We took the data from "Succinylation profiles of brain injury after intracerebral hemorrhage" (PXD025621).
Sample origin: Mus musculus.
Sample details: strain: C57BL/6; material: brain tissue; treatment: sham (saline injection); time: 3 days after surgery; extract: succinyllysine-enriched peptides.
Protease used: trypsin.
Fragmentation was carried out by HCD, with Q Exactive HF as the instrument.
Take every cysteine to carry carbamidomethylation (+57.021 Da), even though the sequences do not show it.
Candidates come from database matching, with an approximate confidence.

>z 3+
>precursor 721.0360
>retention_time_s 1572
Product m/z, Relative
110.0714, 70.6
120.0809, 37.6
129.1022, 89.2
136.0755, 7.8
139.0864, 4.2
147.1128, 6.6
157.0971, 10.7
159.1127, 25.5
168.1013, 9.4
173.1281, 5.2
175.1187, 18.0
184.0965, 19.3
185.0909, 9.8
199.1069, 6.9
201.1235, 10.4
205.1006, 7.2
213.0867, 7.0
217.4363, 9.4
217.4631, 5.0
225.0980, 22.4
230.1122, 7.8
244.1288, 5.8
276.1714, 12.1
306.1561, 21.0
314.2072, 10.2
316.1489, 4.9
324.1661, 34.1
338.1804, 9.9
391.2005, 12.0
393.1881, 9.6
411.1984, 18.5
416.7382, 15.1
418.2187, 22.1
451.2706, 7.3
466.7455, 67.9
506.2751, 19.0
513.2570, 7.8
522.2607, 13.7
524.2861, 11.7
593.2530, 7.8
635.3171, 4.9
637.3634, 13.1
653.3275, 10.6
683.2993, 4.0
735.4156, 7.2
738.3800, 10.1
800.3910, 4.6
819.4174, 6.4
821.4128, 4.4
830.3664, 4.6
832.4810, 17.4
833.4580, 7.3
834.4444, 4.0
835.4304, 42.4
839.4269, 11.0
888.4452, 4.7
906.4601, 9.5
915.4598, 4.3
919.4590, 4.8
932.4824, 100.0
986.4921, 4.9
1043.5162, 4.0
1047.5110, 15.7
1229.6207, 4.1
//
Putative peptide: SVHSLISDFKDPPTAK(+100.02)YR 99%
Modified residues: succinylation on K16 | Molecular formula: C97H149N25O31 | Calculated mass: 2160.0851 Da | Error: +0.5 ppm | Bonds covered: 12 of 17 | Neutral mass: 2160.086 Da
Labelled peaks:
| m/z | ion |
|---|---|
| 932.4824 | y7+ |
| 110.0714 | imm H |
| 466.7455 | y7++ |
| 835.4304 | y6+ |
| 120.0809 | imm F |
| 324.1661 | b3+ |
| 159.1127 | a2+ |
| 225.0980 | internal HS |
| 418.2187 | y6++ |
| 306.1561 | b3-H2O+ |
| 506.2751 | b5-H2O+ |
| 411.1984 | b4+ |
| 175.1187 | y1+ |
| 1047.5110 | y8+ |
| 637.3634 | b6+ |
| 276.1714 | internal FK |
| 391.2005 | internal DFK |
| 524.2861 | b5+ |
| 839.4269 | b8+ |
| 653.3275 | y10-NH3++ |
| 201.1235 | internal SL |
| 314.2072 | internal SLI |
| 738.3800 | y5+ |
| 338.1804 | y2+ |
| 185.0909 | internal DP-CO |
| 393.1881 | b4-H2O+ |
| 136.0755 | imm Y |
| 213.0867 | internal DP |
| 199.1069 | internal PT |
| 819.4174 | y13++ |
| 244.1288 | internal KD |
| 173.1281 | internal SL-CO |
| 316.1489 | internal ISD |
| 986.4921 | b9+ |
| 821.4128 | b8-H2O+ |
| 915.4598 | y7-NH3+ |
| 1229.6207 | b11+ |